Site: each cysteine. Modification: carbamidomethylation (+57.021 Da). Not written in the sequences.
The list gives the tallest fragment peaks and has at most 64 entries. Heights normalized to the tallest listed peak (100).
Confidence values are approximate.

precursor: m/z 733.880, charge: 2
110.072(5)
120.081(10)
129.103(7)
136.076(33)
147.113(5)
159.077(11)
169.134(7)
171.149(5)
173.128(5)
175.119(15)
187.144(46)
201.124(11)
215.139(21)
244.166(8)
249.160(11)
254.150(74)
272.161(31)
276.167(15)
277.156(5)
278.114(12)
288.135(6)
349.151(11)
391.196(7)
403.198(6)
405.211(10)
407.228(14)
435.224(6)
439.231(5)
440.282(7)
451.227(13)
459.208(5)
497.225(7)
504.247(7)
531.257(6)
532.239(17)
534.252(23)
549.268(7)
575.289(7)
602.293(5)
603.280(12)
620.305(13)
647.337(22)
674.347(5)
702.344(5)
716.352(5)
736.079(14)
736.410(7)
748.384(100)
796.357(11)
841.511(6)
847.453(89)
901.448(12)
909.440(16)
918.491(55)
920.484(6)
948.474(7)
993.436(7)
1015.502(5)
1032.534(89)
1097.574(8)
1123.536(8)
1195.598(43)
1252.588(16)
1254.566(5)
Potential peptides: {"ASLYNAVTLEETR": 0.99}
Modifications: none
Elemental formula: C63H103N17O23
Monoisotopic mass: 1465.7413 Da
Explained intensity: 78%
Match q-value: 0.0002
From protein: Phosphoserine aminotransferase (WBGene00090652, A0A454XWM2)
Precursor neutral mass: 1465.745 Da
Stretches of unproven order: A1-S2
Fragment ions: {"136.076": "imm(Y)", "159.077": "b2", "173.128": "internal SL-28", "175.119": "y1", "187.144": "internal TL-28", "201.124": "internal SL", "215.139": "internal TL", "244.166": "a3", "249.160": "internal LY-28", "254.150": "b3-18", "272.161": "b3", "276.167": "y2", "277.156": "internal LY", "278.114": "internal YN", "349.151": "internal YNA", "391.196": "internal LYN", "405.211": "y3", "407.228": "a4", "435.224": "b4", "531.257": "b5-18", "532.239": "b5-17", "534.252": "y4", "549.268": "b5", "602.293": "b6-18", "603.280": "b6-17", "620.305": "b6", "647.337": "y5", "702.344": "b7-17", "748.384": "y6", "847.453": "y7", "918.491": "y8", "1015.502": "y9-17", "1032.534": "y9", "1195.598": "y10"}

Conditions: Species listed for the study: Caenorhabditis briggsae and Pristionchus pacificus. The study tests whether the nematode GTSF-1 binds the RNA-dependent RNA polymerase RRF-3, rather than PIWI, across nematode species, and maps the binding domain. Immunoprecipitation with mass spectrometry of GTSF-1 from gravid adult lysates of C. briggsae and P. pacificus was compared with rabbit IgG control pull-downs or gtsf-1 deletion animals, with 4 biological replicates. Sample conditions: material: whole animals (gravid adults); genotype: wild type; treatment: IgG control (rabbit IgG); time: adult; extract: immunoprecipitation. Cleavage enzyme: trypsin. Spectra were recorded on Q Exactive Plus using HCD fragmentation.